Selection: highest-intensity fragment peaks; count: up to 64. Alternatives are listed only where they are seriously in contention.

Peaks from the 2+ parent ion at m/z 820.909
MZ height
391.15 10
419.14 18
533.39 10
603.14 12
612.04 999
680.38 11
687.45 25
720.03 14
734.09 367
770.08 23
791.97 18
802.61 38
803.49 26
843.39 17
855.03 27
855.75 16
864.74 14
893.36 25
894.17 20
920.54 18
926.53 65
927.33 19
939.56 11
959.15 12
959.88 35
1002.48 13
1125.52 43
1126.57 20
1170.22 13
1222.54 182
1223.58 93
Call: SSPFPPGQYFTTVGR [probable]
Modified residues: none; Theoretical neutral mass: 1639.7995 Da; Explained intensity: 77%; Backbone bonds with an ion: 3 of 14; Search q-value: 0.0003; Taxon: Pisum sativum; Precursor neutral mass: 1639.803 Da; Order not shown by the fragments: P3-F4, P6-R15
Matched peaks: {"y11^2": 612.04, "y13^2": 734.09, "y10": 1125.52, "y10 isotope": 1126.57, "y11": 1222.54, "y11 isotope": 1223.58}

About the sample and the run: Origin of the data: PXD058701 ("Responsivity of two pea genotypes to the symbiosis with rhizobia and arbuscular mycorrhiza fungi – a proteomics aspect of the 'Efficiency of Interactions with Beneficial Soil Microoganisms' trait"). The sample analysed here came from Lathyrus oleraceus. Sample details: strain: k-3358 (low responsive); material: root; treatment: non-inoculated control; time: 4 weeks growth; medium: non-sterile soil. Enzymatic digestion was performed using trypsin. Mass spectrometer: LTQ Orbitrap. Fragmentation method: CID. Low-resolution MS/MS; allow 0.5 m/z on fragment masses.